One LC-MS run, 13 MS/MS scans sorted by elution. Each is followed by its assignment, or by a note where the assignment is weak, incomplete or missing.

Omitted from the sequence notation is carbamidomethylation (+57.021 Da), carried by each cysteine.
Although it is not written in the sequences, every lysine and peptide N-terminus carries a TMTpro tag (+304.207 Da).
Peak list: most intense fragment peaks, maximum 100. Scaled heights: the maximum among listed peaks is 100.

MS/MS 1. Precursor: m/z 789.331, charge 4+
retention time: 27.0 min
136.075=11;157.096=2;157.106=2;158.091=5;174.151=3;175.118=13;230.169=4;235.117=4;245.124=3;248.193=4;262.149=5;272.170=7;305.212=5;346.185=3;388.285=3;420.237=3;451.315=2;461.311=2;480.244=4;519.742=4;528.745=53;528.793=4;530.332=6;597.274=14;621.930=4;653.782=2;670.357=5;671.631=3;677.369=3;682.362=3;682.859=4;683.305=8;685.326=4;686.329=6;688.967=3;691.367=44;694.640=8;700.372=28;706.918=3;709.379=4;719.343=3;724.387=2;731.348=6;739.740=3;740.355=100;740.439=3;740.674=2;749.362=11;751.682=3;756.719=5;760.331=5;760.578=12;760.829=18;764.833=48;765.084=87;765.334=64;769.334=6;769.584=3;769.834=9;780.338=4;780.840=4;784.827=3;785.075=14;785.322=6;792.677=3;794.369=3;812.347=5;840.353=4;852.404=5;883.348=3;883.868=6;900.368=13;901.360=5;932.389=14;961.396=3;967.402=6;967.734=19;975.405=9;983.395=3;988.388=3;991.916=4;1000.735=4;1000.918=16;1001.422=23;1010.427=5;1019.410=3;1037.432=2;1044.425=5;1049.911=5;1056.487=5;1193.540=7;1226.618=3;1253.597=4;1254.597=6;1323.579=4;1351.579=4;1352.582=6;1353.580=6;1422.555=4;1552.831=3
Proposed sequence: DRDYSDHPSGGSYRDS[+79.9663]YESYGNSR
Estimated probability: 75%
Close rivals: DRDYSDHPSGGS[+79.9663]YRDSYESYGNSR (20%); DRDYSDHPS[+79.9663]GGSYRDSYESYGNSR (5%)
Explained peaks (first sequence):
* 765.084 = p-H3PO4 4+ iso1
* 765.334 = p-H3PO4 4+ iso2
* 528.745 = b(6) 2+
* 764.833 = p-H3PO4 4+
* 691.367 = b(3)
* 1001.422 = y(18)-H3PO4 2+ iso1
* 1000.918 = y(18)-H3PO4 2+
* 597.274 = b(7) 2+
* 932.389 = y(17)-H3PO4 2+
* 785.075 = p-NH3 4+
* 175.118 = y(1)
* 136.075 = Imm-Y
* 975.405 = y(8)
* 683.305 = y(6)
* 1193.540 = b(7)
* 883.868 = y(16)-H3PO4 2+
* 785.322 = p-NH3 4+ iso1
* 1044.425 = y(9)-H3PO4
* 1049.911 = y(18) 2+
* 305.212 = tag ion
* 262.149 = y(2)
* 158.091 = y(1)-NH3
* 1056.487 = b(6)
* 812.347 = y(7)
* 780.840 = b(12)-H2O 2+
* 840.353 = y(15)-H3PO4 2+
* 519.742 = b(6)-H2O 2+
* 346.185 = b(3) 2+
* 784.827 = p-H2O 4+
* 420.237 = b(1)
* 245.124 = y(2)-NH3
* 671.631 = b(15) 3+
* 157.106 = y(1)-H2O

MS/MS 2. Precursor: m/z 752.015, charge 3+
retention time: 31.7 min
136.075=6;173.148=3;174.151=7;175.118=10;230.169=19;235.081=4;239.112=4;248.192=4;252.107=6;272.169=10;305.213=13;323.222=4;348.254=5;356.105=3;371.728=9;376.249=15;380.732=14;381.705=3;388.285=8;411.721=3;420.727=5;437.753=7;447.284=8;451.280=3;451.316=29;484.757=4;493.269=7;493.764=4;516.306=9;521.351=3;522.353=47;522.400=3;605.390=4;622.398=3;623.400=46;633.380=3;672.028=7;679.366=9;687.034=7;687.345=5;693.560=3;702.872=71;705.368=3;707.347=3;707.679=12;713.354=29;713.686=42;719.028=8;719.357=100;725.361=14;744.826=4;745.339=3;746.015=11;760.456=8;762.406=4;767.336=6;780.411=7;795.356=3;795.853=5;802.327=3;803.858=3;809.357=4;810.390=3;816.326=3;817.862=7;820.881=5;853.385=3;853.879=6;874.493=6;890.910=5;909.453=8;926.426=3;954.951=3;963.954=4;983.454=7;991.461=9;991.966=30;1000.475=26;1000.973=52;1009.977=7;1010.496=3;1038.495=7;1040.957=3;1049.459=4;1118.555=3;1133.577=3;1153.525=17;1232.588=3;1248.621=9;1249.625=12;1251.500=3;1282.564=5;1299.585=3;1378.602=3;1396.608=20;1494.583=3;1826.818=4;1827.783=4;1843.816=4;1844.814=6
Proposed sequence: AAS[+79.9663]YTEEDENHTAK
Estimated probability: 95%
Explained peaks:
* 719.357 = p-H3PO4 3+
* 522.353 = y(2)
* 623.400 = y(3)
* 451.316 = y(1)
* 1396.608 = b(10)-H3PO4
* 1153.525 = b(8)-H3PO4
* 376.249 = b(1)
* 380.732 = y(4) 2+
* 305.213 = tag ion
* 746.015 = p-H2O 3+
* 516.306 = b(3)-H3PO4
* 679.366 = b(4)-H3PO4
* 371.728 = y(4)-H2O 2+
* 909.453 = b(6)-H3PO4
* 447.284 = b(2)
* 760.456 = y(4)
* 437.753 = y(5) 2+
* 493.269 = y(6)-H2O 2+
* 780.411 = b(5)-H3PO4
* 817.862 = b(12)-H3PO4 2+
* 1038.495 = b(7)-H3PO4
* 252.107 = internal NH
* 136.075 = Imm-Y
* 767.336 = b(11)-H3PO4 2+
* 874.493 = y(5)
* 853.879 = b(13)-H3PO4 2+ iso1
* 1282.564 = b(9)-H3PO4
* 890.910 = y(13)-H3PO4 2+
* 348.254 = a(1)
* 820.881 = y(11) 2+
* 239.112 = internal HT
* 605.390 = y(3)-H2O
* 493.764 = y(6)-NH3 2+
* 1494.583 = b(10)
* 1251.500 = b(8)
* 853.385 = b(13)-H3PO4 2+
* 816.326 = b(11) 2+

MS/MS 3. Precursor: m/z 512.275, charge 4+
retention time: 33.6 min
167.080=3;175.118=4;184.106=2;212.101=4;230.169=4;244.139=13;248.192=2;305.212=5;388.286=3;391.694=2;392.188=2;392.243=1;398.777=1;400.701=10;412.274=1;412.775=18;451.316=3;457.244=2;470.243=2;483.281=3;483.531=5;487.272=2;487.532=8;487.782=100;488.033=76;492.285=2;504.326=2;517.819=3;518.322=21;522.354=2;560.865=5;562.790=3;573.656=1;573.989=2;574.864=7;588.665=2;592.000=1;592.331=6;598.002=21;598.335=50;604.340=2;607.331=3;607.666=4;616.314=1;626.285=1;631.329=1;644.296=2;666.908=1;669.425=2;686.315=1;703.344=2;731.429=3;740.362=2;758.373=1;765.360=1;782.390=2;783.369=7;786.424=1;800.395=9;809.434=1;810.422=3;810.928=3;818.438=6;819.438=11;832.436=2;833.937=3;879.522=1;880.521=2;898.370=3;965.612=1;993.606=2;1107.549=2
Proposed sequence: SKPNLPSESRS[+79.9663]R
Estimated probability: 70%
Close rivals: SKPNLPSES[+79.9663]RSR (25%)
Explained peaks (first sequence):
* 487.782 = p-H3PO4 4+
* 488.033 = p-H3PO4 4+ iso1
* 518.322 = b(4) 2+
* 412.775 = b(2) 2+
* 244.139 = y(2)-H3PO4
* 400.701 = y(7)-H3PO4 2+
* 800.395 = y(7)-H3PO4
* 574.864 = b(5) 2+
* 305.212 = tag ion
* 212.101 = internal PN
* 175.118 = y(1)
* 898.370 = y(7)
* 562.790 = y(10)-H3PO4 2+
* 731.429 = b(8) 2+
* 703.344 = y(6)-H3PO4
* 487.272 = y(4)-H3PO4
* 184.106 = internal PN-CO
* 457.244 = y(8)-H3PO4 2+
* 392.243 = b(1)
* 616.314 = y(5)-H3PO4
* 666.908 = b(7) 2+

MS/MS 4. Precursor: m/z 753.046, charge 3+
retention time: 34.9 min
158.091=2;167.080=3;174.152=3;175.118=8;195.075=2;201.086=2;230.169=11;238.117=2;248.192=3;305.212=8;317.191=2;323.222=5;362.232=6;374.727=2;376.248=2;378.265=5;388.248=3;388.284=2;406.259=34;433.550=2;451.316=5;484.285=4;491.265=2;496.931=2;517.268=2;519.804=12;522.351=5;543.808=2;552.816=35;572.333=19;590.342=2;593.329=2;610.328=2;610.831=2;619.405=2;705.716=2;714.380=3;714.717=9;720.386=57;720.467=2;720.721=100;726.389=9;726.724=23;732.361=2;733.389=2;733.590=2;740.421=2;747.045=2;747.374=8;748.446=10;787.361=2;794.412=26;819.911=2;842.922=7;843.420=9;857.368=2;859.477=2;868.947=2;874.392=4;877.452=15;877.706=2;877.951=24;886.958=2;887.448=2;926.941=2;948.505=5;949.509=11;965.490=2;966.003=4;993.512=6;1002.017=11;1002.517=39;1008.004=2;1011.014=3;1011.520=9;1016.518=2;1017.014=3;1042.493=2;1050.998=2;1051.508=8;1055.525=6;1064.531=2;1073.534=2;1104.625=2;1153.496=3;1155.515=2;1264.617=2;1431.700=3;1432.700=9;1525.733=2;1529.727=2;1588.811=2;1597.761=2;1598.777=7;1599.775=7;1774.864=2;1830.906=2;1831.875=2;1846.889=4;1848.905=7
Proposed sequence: TPS[+79.9663]PAAEDAREPEAK
Estimated probability: 99%
Explained peaks:
* 720.721 = p-H3PO4 3+ iso1
* 720.386 = p-H3PO4 3+
* 552.816 = y(7) 2+
* 406.259 = b(1)
* 794.412 = y(12) 2+
* 877.951 = y(14)-H3PO4 2+ iso1
* 572.333 = b(3)-H3PO4
* 877.452 = y(14)-H3PO4 2+
* 748.446 = y(4)
* 305.212 = tag ion
* 747.374 = p-NH3 3+
* 1055.525 = b(8)-H3PO4
* 451.316 = y(1)
* 378.265 = a(1)
* 522.351 = y(2)
* 1153.496 = b(8)
* 747.045 = p-H2O 3+
* 1104.625 = y(7)
* 610.831 = y(8) 2+ iso1
* 610.328 = y(8) 2+
* 859.477 = y(5)-H2O
* 740.421 = b(5)-H3PO4
* 543.808 = y(7)-H2O 2+
* 374.727 = y(4) 2+

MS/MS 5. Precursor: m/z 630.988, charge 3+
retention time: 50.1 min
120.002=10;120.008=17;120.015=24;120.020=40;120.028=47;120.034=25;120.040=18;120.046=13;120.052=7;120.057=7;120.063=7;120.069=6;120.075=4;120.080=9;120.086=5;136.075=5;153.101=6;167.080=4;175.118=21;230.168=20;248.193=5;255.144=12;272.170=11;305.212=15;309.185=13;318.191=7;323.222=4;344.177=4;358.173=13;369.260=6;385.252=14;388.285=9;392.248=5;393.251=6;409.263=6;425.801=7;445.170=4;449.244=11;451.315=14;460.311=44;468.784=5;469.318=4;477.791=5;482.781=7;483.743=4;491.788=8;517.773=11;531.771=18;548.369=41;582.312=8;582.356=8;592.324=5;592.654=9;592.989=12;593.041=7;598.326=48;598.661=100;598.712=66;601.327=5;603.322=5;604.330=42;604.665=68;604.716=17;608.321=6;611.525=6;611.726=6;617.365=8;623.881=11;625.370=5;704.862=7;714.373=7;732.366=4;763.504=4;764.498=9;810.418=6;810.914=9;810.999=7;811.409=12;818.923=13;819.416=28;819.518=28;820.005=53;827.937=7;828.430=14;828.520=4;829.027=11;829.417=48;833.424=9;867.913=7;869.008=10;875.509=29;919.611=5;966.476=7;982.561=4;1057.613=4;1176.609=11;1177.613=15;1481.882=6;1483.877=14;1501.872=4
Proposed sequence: SRS[+79.9663]PLHPMSEIPR
Estimated probability: 95%
Explained peaks:
* 598.661 = p-H3PO4 3+ iso1
* 598.326 = p-H3PO4 3+
* 829.417 = y(7)
* 175.118 = y(1)
* 531.771 = b(6) 2+
* 305.212 = tag ion
* 1177.613 = y(10) iso1
* 385.252 = y(3)
* 309.185 = b(3)-H3PO4 2+
* 358.173 = b(3) 2+
* 255.144 = y(2)-NH3
* 811.409 = y(7)-H2O
* 1176.609 = y(10)
* 272.170 = y(2)
* 617.365 = b(3)-H3PO4
* 704.862 = b(10)-H3PO4 2+
* 482.781 = b(6)-H3PO4 2+
* 966.476 = y(8)
* 601.327 = y(5)
* 483.743 = y(8) 2+
* 732.366 = y(6)

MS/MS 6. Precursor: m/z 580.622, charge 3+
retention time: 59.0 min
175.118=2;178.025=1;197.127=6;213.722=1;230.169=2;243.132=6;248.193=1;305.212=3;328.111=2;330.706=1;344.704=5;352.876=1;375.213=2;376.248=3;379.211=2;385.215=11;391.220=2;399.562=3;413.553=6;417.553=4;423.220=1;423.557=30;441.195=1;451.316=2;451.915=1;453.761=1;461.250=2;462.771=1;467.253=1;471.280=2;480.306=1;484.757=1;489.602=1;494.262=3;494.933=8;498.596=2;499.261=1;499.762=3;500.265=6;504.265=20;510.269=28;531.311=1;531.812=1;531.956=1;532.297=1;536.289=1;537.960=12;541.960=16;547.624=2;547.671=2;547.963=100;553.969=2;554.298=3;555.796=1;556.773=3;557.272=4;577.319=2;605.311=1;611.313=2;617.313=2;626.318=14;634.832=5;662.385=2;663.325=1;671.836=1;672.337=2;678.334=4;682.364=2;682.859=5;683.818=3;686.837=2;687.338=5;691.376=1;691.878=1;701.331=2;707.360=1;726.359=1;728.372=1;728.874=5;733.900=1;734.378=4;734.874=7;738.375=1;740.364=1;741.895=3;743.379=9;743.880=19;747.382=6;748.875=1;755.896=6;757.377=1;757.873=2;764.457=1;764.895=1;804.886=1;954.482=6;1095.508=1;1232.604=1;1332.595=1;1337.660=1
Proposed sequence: ASS[+79.9663]RPRPDDLEI
Estimated probability: 50%
Close rivals: AS[+79.9663]SRPRPDDLEI (45%)
Explained peaks (first sequence):
* 547.963 = p-H3PO4 3+
* 243.132 = y(2)-H2O
* 755.896 = b(11)-H3PO4 2+
* 954.482 = y(8)
* 634.832 = b(9)-H3PO4 2+
* 344.704 = b(4)-H3PO4 2+
* 305.212 = tag ion
* 683.818 = b(9) 2+
* 376.248 = b(1)
* 577.319 = b(8)-H3PO4 2+
* 471.280 = b(6)-H3PO4 2+
* 701.331 = y(6)
* 328.111 = internal PDD
* 691.878 = b(10)-H3PO4 2+ iso1
* 532.297 = b(3)-H3PO4
* 555.796 = y(9) 2+
* 441.195 = internal PDDL
* 691.376 = b(10)-H3PO4 2+
* 740.364 = b(10) 2+
* 804.886 = b(11) 2+

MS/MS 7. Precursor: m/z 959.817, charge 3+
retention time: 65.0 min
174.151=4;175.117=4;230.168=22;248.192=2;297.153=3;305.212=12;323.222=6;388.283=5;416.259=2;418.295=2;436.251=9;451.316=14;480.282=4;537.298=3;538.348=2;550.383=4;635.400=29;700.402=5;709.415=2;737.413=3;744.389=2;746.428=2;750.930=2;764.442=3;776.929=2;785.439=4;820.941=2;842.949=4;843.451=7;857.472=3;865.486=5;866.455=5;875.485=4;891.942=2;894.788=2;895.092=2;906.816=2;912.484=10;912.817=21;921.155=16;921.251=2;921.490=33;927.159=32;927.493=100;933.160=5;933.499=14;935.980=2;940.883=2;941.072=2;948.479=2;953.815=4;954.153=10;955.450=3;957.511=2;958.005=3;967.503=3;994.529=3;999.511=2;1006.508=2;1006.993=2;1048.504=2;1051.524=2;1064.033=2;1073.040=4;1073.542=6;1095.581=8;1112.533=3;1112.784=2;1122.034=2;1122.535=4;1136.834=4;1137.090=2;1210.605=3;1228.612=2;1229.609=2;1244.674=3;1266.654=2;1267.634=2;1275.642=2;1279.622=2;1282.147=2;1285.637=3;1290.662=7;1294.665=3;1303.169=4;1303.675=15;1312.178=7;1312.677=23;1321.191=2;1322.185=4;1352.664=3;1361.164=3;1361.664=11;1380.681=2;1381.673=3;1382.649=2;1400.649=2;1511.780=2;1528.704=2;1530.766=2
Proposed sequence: MTSLETKTS[+79.9663]DTETEPSK
Estimated probability: 95%
Explained peaks:
* 927.493 = p-H3PO4 3+ iso1
* 927.159 = p-H3PO4 3+
* 635.400 = y(3)
* 451.316 = y(1)
* 305.212 = tag ion
* 954.153 = p-NH3 3+
* 436.251 = b(1)
* 1095.581 = y(7)
* 843.451 = b(10)-H3PO4 2+ iso1
* 1073.542 = b(14)-H3PO4 2+ iso1
* 865.486 = y(5)
* 866.455 = b(5)
* 700.402 = b(7) 2+
* 953.815 = p-H2O 3+
* 842.949 = b(10)-H3PO4 2+
* 785.439 = b(9)-H3PO4 2+
* 1122.535 = b(14) 2+ iso1
* 1073.040 = b(14)-H3PO4 2+
* 958.005 = b(12)-H3PO4 2+
* 1210.605 = y(8)
* 764.442 = y(4)
* 737.413 = b(4)
* 1381.673 = y(10)-H3PO4 iso1
* 967.503 = b(6)
* 537.298 = b(2)
* 994.529 = y(6)
* 538.348 = y(2)
* 1006.993 = b(12) 2+
* 957.511 = y(12)-H3PO4 2+
* 891.942 = b(10) 2+
* 1380.681 = y(10)-H3PO4
* 750.930 = b(8) 2+
* 1279.622 = y(9)-H3PO4
* 709.415 = a(4)
* 1006.508 = y(12) 2+
* 1048.504 = b(13)-H2O 2+
* 1122.034 = b(14) 2+
* 746.428 = y(4)-H2O

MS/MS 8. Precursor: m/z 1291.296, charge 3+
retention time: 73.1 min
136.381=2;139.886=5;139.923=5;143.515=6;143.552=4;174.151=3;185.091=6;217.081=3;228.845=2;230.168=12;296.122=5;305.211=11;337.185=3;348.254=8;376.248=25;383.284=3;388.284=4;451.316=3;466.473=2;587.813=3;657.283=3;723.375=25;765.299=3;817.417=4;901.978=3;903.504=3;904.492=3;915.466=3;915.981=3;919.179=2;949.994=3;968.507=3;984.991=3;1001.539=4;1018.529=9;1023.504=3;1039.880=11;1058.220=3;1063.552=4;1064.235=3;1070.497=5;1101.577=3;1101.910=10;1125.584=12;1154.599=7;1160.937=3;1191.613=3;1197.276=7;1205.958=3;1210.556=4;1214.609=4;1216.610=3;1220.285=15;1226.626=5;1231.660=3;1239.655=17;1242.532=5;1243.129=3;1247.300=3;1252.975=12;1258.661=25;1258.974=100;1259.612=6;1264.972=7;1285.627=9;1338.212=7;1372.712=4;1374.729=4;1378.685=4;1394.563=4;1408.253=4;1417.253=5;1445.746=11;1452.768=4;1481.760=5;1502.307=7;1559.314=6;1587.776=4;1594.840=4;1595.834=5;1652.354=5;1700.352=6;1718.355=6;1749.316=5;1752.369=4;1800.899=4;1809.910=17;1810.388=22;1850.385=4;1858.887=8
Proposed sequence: APTTVEDRVGDSTPVSEKPVSAAVDANASES[+79.9663]P
Estimated probability: 75%
Close rivals: APTTVEDRVGDSTPVSEKPVSAAVDANAS[+79.9663]ESP (15%)
Explained peaks (first sequence):
* 723.375 = b(11) 2+
* 376.248 = b(1)
* 1258.661 = p-H3PO4 3+
* 1239.655 = b(18) 2+
* 305.211 = tag ion
* 1445.746 = b(11)
* 1018.529 = b(7)
* 1285.627 = p-NH3 3+
* 348.254 = a(1)
* 1559.314 = b(25) 2+
* 185.091 = y(2)-H3PO4
* 1408.253 = b(22)-NH3 2+
* 1372.712 = b(21)-NH3 2+
* 1394.563 = y(14)
* 817.417 = b(13) 2+
* 1594.840 = b(26) 2+
* 1378.685 = y(25)-H3PO4 2+
* 1023.504 = b(17) 2+
* 587.813 = b(8) 2+
* 915.466 = b(15) 2+
* 903.504 = b(6)
* 949.994 = b(16)-H2O 2+
* 657.283 = y(7)-H3PO4

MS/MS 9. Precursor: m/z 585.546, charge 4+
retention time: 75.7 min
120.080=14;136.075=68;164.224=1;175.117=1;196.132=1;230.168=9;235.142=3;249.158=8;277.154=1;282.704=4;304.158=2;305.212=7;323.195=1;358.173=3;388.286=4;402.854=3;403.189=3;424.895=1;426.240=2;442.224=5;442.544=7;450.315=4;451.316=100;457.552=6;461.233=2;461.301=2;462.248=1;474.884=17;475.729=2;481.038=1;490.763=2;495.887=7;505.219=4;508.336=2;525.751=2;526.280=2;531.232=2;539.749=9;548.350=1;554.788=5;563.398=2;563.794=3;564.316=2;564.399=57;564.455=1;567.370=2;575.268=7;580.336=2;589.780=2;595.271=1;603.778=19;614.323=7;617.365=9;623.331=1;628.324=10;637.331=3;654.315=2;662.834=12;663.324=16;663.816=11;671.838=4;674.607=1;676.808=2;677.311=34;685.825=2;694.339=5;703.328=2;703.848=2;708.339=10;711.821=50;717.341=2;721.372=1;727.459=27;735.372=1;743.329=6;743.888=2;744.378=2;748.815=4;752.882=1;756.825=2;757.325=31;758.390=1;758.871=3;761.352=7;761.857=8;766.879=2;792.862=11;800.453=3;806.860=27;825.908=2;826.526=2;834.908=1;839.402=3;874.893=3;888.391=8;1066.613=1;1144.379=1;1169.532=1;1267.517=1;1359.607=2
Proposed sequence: SRS[+79.9663]PHEAGFCVYLK
Estimated probability: 95%
Explained peaks:
* 451.316 = y(1)
* 136.075 = Imm-Y
* 564.399 = y(2)
* 677.311 = b(9) 2+
* 757.325 = b(10) 2+
* 727.459 = y(3)
* 806.860 = b(11) 2+
* 603.778 = b(8) 2+
* 120.080 = Imm-F
* 708.339 = b(10)-H3PO4 2+
* 628.324 = b(9)-H3PO4 2+
* 617.365 = b(3)-H3PO4
* 539.749 = b(6) 2+
* 249.158 = internal YL-CO
* 888.391 = b(12) 2+
* 305.212 = tag ion
* 575.268 = b(7) 2+
* 554.788 = b(8)-H3PO4 2+
* 748.815 = b(10)-NH3 2+
* 505.219 = b(10) 3+
* 282.704 = y(2) 2+
* 403.189 = b(8) 3+ iso1
* 358.173 = b(3) 2+
* 839.402 = b(12)-H3PO4 2+
* 402.854 = b(8) 3+
* 490.763 = b(6)-H3PO4 2+
* 526.280 = b(7)-H3PO4 2+
* 426.240 = b(5)-H3PO4 2+
* 531.232 = b(6)-NH3 2+
* 826.526 = y(4)
* 277.154 = internal YL

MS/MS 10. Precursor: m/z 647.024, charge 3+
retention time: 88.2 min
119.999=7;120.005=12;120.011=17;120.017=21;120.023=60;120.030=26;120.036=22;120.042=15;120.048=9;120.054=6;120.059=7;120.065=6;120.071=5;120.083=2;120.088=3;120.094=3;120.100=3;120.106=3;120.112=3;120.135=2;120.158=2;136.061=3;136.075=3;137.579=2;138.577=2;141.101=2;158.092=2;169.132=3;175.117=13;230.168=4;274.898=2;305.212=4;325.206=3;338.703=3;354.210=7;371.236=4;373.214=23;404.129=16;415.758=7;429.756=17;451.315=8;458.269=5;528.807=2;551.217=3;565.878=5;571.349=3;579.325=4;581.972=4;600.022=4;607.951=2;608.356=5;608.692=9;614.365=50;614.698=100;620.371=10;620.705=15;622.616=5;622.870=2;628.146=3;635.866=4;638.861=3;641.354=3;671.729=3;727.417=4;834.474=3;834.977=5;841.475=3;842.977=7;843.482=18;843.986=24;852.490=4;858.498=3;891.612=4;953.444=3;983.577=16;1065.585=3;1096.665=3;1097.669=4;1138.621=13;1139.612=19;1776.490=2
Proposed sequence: RSQS[+79.9663]LPTTLLSPVR
Estimated probability: 95%
Explained peaks:
* 614.698 = p-H3PO4 3+ iso1
* 614.365 = p-H3PO4 3+
* 373.214 = b(4)-H3PO4 2+
* 429.756 = b(5)-H3PO4 2+
* 983.577 = y(9)
* 175.117 = y(1)
* 354.210 = y(3)-NH3
* 458.269 = y(4)
* 305.212 = tag ion
* 1097.669 = y(10) iso1
* 579.325 = b(8)-H3PO4 2+
* 371.236 = y(3)
* 635.866 = b(9)-H3PO4 2+
* 571.349 = y(5)
* 858.498 = b(5)-H3PO4
* 1096.665 = y(10)
* 338.703 = b(3) 2+
* 158.092 = y(1)-NH3
* 528.807 = b(7)-H3PO4 2+

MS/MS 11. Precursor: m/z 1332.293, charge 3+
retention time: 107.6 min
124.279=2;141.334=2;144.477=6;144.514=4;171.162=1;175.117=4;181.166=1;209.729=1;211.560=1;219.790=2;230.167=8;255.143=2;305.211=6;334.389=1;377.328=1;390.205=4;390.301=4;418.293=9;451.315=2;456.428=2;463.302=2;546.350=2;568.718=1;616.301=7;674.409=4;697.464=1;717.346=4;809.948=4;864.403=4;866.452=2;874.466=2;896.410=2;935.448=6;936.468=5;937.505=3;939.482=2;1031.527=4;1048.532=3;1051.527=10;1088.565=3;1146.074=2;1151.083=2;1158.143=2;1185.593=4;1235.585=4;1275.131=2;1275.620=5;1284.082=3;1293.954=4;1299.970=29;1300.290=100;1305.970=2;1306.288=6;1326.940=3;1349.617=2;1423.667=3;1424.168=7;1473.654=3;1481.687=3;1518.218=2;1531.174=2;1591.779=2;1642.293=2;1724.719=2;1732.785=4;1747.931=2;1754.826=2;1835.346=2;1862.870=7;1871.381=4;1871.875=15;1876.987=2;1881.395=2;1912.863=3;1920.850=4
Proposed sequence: IQQFDDGGS[+79.9663]DEEDIWEEKHIAFTPESQR
Estimated probability: 90%
Explained peaks:
* 1051.527 = b(6)
* 418.293 = b(1)
* 1424.168 = y(22)-H3PO4 2+ iso1
* 616.301 = y(5)
* 935.448 = y(8)
* 305.211 = tag ion
* 717.346 = y(6)
* 1185.593 = y(10)
* 674.409 = b(3)
* 390.205 = y(3)
* 175.117 = y(1)
* 390.301 = a(1)
* 1031.527 = y(14) 2+
* 1048.532 = y(9)
* 1423.667 = y(22)-H3PO4 2+
* 546.350 = b(2)
* 1349.617 = b(10)-H3PO4

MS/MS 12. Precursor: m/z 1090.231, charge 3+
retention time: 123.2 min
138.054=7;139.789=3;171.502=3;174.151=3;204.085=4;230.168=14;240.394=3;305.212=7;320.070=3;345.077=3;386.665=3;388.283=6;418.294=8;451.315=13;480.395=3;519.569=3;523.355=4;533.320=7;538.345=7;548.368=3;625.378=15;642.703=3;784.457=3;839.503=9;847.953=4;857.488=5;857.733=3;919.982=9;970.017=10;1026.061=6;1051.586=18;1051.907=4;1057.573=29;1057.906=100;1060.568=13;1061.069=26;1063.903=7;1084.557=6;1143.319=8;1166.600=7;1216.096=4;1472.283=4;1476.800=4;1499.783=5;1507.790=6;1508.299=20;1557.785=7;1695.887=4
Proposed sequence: IDYQGRPSGGFVISGVLS[+79.9663]PDTISSK
Estimated probability: 90%
Explained peaks:
* 1057.906 = p-H3PO4 3+ iso1
* 1057.573 = p-H3PO4 3+
* 1061.069 = b(18)-H3PO4 2+ iso1
* 1051.586 = y(7)
* 625.378 = y(3)
* 1060.568 = b(18)-H3PO4 2+
* 451.315 = y(1)
* 839.503 = y(5)
* 919.982 = b(15) 2+
* 418.294 = b(1)
* 533.320 = b(2)
* 538.345 = y(2)
* 1166.600 = b(20)-H3PO4 2+
* 305.212 = tag ion
* 1084.557 = p-NH3 3+
* 1026.061 = b(17) 2+
* 847.953 = b(13) 2+
* 1476.800 = y(12)-H3PO4

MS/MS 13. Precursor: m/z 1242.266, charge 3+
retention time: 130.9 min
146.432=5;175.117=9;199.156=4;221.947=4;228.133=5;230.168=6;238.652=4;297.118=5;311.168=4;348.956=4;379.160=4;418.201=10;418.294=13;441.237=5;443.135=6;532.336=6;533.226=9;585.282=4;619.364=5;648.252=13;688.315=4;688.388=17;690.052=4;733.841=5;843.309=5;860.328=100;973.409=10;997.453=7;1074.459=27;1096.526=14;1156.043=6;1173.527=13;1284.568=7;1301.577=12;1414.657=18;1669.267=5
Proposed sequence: INSS[+79.9663]PNVNTTASGVEDLNIIQVTIPDDDNER
Estimated probability: 95%
Explained peaks:
* 860.328 = y(7)
* 1074.459 = y(9)
* 1414.657 = y(12)
* 688.388 = b(4)-H3PO4
* 1096.526 = b(7)
* 648.252 = y(5)
* 418.294 = b(1)
* 1173.527 = y(10)
* 1301.577 = y(11)
* 973.409 = y(8)
* 418.201 = y(3)
* 533.226 = y(4)
* 175.117 = y(1)
* 997.453 = b(6)
* 1284.568 = y(11)-NH3
* 532.336 = b(2)
* 443.135 = internal PDDD
* 843.309 = y(7)-NH3
* 228.133 = internal LN
* 619.364 = b(3)
* 311.168 = internal PNV

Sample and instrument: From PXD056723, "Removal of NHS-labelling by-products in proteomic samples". Organisms in this study: Homo sapiens and Bos taurus. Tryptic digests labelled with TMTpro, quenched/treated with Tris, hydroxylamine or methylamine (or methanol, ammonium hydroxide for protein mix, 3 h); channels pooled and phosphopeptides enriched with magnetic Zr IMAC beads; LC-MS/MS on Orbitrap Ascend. Conditions of this sample: strain: Expi293; material: cell line tryptic peptides; treatment: pooled quench conditions; extract: phosphopeptide enriched (Zr IMAC); pooled channels: Tris, hydroxylamine, methylamine quench. For digestion, trypsin was used. MS/MS on Orbitrap Ascend, fragmentation by HCD.